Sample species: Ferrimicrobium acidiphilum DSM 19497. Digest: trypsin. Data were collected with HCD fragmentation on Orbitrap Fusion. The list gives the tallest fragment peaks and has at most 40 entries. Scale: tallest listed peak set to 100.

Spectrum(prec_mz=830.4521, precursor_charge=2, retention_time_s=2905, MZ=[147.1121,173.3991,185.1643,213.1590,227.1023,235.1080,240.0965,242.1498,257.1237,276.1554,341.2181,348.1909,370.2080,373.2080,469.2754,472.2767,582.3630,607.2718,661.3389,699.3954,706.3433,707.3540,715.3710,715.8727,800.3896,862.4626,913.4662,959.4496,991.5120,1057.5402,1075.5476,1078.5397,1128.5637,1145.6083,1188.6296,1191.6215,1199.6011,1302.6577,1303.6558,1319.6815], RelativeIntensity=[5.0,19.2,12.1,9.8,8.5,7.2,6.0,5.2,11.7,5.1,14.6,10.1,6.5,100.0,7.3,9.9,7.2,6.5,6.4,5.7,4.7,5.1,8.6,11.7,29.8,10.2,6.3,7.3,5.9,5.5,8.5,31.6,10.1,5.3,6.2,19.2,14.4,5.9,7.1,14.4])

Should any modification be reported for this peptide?
Negative.

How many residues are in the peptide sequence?
Its length is 14 residues.

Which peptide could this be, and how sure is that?
1. VLQQLSEYNLVPEK [99%]

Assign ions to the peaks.
147.1121 y1 | 276.1554 y2 | 373.2080 y3 | 472.2767 y4 | 699.3954 y6 | 862.4626 y7 | 991.5120 y8 | 1078.5397 y9 | 1191.6215 y10 | 1319.6815 y11 | 213.1590 b2 | 341.2181 b3 | 469.2754 b4 | 582.3630 b5 | 1075.5476 b9 | 1188.6296 b10 | 1302.6577 y11-NH3 | 715.3710 y12-H2O²⁺ | 1057.5402 b9-H2O | 185.1643 a2 | 227.1023 int(PE) | 242.1498 int(LQ) | 257.1237 int(QQ) | 370.2080 int(LQQ) | 715.8727 y12-H2O²⁺+i | 1303.6558 y11-NH3+i
Probably mixed in: YALIANTLPAPTGSDR (2+, m/z 830.44): 235.1080 b2 | 348.1909 b3 | 800.3896 y8 | 913.4662 y9 | 1128.5637 y11 | 1199.6011 y12